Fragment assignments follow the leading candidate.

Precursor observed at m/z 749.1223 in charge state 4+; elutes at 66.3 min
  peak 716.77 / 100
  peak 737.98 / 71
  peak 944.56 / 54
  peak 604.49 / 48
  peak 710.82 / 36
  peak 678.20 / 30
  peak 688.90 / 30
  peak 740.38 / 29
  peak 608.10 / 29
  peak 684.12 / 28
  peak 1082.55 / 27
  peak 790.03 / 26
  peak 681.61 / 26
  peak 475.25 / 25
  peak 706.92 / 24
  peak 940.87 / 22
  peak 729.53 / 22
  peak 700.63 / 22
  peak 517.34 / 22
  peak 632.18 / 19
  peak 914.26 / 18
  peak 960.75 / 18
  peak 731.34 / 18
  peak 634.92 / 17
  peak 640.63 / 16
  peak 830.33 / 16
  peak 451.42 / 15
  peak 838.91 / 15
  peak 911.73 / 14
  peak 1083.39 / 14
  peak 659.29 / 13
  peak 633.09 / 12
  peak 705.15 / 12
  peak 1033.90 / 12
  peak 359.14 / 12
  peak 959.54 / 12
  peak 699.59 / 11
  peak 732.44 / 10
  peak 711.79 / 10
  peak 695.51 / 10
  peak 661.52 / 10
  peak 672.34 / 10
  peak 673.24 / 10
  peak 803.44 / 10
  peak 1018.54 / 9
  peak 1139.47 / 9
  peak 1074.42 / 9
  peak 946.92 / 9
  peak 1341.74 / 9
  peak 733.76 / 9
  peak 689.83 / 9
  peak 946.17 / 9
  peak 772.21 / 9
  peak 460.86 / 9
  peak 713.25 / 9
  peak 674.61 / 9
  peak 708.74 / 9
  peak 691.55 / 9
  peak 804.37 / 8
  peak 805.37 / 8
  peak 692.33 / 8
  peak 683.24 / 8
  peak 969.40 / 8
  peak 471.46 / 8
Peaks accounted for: y(11)++ (716.77); b(7)++ (737.98); y(4)+ (604.49); b(13)++ (1082.55); b(9)-H3PO4++ (790.03); b(6)++ (681.61); y(3)+ (475.25); b(11)++ (960.75); b(11)-H3PO4++ (911.73); b(13)-H3PO4++ or b(4)-H3PO4+ (1033.90); y(7)+ (959.54); y(5)-H2O+ (699.59); b(14)++ (1139.47); b(17)++ (1341.74); b(12)-H3PO4++ (969.40); y(7)-H2O++ (471.46)
Peptide: (+304.21)-K(+304.21)NS(+79.97)ITEISDNEDELLEYHR, probability 98%
PTMs: a TMTpro tag on the N-terminus, a TMTpro tag on K1 and phosphorylation on S3; Molecular formula: C113[13C]14H204N29[15N]4O47P; Calculated monoisotopic mass: 2992.4676 Da; Error: -2.5 ppm; Explained intensity: 36%; Bonds covered: 10 of 18; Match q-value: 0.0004; From protein: Pleckstrin homology-like domain family B member 1 (Phldb1, Q6PDH0); Order taken from the database: K1-E6, D9-E11, H18-R19

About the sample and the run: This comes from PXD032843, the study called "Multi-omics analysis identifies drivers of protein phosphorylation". This one is from Mus musculus. Conditions of this sample: strain: Collaborative Cross strains (mixed in multiplex); material: kidney; treatment: fasted 6 hours; extract: Fe-NTA phosphopeptide enrichment; multiplexed samples: male and female mice of 58 Collaborative Cross strains plus pooled reference. Digest: trypsin. The data were collected using CID fragmentation. Low-resolution MS/MS; allow 0.5 m/z on fragment masses.